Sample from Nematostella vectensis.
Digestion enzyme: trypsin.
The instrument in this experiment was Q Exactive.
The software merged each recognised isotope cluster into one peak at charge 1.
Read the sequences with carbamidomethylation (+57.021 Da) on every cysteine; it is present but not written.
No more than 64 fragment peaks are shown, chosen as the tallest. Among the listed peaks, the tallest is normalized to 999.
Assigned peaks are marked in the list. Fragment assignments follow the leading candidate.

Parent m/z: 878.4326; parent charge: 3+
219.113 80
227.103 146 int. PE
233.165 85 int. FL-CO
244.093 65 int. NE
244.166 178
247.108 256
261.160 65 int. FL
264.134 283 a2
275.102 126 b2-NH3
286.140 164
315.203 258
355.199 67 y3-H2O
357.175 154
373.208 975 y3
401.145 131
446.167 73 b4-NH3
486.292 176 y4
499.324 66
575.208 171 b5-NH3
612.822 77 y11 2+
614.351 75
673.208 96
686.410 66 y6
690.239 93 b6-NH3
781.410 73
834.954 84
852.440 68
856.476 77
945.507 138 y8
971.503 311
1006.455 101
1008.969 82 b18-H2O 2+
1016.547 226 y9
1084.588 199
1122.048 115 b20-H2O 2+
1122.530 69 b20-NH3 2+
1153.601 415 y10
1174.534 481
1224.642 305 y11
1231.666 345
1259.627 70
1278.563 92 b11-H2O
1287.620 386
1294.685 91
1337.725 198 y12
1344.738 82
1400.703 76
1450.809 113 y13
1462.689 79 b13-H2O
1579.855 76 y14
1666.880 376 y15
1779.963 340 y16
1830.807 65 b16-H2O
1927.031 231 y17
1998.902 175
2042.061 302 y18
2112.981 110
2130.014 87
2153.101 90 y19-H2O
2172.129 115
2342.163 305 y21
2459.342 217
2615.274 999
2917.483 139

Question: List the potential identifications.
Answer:
#1 QYGNEDFLSELIAHACVSILPEK (0.99)